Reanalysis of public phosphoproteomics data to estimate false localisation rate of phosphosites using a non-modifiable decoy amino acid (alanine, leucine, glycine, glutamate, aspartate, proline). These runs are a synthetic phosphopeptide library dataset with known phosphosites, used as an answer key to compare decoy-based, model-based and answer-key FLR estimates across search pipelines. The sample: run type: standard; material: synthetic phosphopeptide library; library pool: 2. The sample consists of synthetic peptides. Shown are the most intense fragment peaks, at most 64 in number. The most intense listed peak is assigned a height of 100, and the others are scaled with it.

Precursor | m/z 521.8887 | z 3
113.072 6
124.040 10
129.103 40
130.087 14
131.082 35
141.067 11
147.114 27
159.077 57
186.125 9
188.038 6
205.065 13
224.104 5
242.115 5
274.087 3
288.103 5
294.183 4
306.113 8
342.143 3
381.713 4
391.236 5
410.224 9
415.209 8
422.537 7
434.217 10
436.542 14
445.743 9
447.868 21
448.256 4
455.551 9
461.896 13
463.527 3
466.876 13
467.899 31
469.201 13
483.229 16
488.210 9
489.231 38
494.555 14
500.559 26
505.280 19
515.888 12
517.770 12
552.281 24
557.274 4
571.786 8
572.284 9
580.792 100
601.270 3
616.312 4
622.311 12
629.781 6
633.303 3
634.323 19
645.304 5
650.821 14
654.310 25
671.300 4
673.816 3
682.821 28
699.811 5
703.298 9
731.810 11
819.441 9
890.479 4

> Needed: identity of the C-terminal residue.
Lysine, written K.

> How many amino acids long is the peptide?
16 residues in total.

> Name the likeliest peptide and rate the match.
{"TGM[Oxidation]GS[Phospho]GSAGKEGGPFK": "probable, 95%"}

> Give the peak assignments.
y13-98(2+) (580.792), b2 (159.077), y1-18 (129.103), p-98(3+) (489.231), a2 (131.082), y15-98(2+) (682.821), y1 (147.114), p-64(3+) (500.559), y14-98(2+) (654.310), y12-98(2+) (552.281), y5 (505.280), y6 (634.323), y1-17 (130.087), y14(3+) (469.201), int(GM[Oxidation]) (205.065), y11(2+) (517.770), p-18(3+) (515.888), y15(2+) (731.810), b2-18 (141.067), y14(2+) (703.298), y9(2+) (445.743), int(GK) (186.125), y8 (819.441), y15(3+) (488.210), y8(2+) (410.224), b3 (306.113), y13(2+) (629.781), y3 (391.236), b3-64 (242.115), b3-18 (288.103), y15-64(2+) (699.811), y2 (294.183), y9 (890.479), y4 (448.256), y14-64(2+) (671.300), y7(2+) (381.713), y6-18 (616.312), y12(2+) (601.270)